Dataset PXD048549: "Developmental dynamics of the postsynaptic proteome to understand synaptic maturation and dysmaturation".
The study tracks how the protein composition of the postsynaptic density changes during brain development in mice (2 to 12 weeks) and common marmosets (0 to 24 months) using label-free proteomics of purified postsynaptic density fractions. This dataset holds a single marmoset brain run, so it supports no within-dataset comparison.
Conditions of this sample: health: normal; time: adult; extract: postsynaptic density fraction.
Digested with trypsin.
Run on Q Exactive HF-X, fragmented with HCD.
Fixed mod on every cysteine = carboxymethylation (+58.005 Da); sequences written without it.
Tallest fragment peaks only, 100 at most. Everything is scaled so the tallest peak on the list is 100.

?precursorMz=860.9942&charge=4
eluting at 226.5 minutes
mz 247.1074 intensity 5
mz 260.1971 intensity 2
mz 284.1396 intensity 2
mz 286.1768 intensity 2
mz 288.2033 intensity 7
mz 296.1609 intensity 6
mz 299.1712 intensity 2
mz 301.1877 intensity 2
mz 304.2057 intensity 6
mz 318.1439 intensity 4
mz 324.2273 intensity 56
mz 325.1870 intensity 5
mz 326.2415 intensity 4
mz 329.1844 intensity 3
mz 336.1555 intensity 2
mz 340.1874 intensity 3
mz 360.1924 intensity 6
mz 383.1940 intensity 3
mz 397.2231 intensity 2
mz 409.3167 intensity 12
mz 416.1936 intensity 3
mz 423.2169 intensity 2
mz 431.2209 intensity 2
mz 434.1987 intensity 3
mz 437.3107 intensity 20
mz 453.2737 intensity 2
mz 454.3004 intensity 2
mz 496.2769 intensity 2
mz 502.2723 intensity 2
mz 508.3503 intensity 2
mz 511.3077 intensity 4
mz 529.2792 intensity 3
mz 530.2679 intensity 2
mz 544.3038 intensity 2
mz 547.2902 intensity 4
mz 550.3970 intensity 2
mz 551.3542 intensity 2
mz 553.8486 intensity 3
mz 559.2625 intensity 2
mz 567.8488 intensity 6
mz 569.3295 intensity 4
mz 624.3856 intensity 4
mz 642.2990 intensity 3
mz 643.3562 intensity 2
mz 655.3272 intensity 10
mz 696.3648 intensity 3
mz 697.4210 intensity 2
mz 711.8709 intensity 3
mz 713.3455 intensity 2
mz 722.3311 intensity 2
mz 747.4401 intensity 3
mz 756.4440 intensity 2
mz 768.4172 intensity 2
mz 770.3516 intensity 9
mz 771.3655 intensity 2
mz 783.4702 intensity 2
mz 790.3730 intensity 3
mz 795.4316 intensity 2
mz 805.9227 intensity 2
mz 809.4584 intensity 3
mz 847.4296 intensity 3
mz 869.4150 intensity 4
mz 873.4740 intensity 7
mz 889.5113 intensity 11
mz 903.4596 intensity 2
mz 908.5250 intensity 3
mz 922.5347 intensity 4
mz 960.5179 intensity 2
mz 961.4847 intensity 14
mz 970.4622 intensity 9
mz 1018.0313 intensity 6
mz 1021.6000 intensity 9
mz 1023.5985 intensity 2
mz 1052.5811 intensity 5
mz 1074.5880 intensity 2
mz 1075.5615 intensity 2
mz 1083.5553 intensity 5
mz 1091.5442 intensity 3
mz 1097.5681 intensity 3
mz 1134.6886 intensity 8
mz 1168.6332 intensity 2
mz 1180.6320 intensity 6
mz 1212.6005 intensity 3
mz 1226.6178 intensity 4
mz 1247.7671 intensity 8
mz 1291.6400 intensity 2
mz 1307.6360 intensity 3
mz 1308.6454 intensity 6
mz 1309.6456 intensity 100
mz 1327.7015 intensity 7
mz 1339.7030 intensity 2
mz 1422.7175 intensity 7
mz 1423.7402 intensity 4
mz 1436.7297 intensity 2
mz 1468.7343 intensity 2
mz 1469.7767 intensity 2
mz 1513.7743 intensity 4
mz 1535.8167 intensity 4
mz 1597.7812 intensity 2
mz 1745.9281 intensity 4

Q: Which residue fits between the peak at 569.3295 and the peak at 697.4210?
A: The spacing comes out at 128.0915. That corresponds to lysine (K), residue mass 128.0950.

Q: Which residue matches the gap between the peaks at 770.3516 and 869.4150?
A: Delta = 99.0634; match: valine (V) (residue mass 99.0684).

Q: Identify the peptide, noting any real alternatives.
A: LLVQDKPQVLLYTAIPILIPEITVGAHQSDR
Confidence: high
Alternatives: none

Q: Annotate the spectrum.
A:
286.18  int TAI
318.14  int YTA-H2O
324.23  int IPI
325.19  int PQV
326.24  b3+
336.16  int YTA
340.19  int IPE
437.31  int IPIL
453.27  int LIPE
454.30  b4+
511.31  b9++
551.35  int PQVLL
567.85  b10++
569.33  b5+
624.39  b11++
642.30  y5+
655.33  y12++
697.42  b6+
711.87  y13++
747.44  b13-H2O++
756.44  b13++
768.42  y14++
770.35  y7+
869.42  y8+
873.47  y16++
922.53  b8+
970.46  y9+
1021.60  b9+
1083.56  y10+
1134.69  b10+
1212.60  y11+
1247.77  b11+
1291.64  y12-H2O+
1309.65  y12+
1422.72  y13+
1535.82  y14+
1745.93  y16+